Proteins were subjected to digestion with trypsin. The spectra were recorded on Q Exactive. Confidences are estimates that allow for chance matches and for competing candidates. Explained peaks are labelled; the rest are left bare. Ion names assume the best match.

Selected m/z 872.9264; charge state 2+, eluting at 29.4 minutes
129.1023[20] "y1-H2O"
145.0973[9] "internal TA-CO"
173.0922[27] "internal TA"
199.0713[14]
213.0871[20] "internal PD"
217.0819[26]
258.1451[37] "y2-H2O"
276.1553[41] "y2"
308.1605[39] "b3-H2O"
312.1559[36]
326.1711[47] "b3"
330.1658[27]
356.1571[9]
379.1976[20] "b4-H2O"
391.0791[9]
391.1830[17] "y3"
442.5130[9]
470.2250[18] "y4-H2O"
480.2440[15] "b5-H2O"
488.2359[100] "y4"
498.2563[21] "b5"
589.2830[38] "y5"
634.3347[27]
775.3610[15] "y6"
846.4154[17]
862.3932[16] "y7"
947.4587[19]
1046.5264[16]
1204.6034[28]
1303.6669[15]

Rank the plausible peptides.
(-17.03)-QITATGGGTLSWTPDEK (99%)
Probably mixed in: DTLIVSAVTPDLNMTR (2+), giving b2 (217.0819) | b3 (330.1658) | y5 (634.3347) | y7 (846.4154) | y8 (947.4587) | y9 (1046.5264) | y11 (1204.6034) | y12 (1303.6669)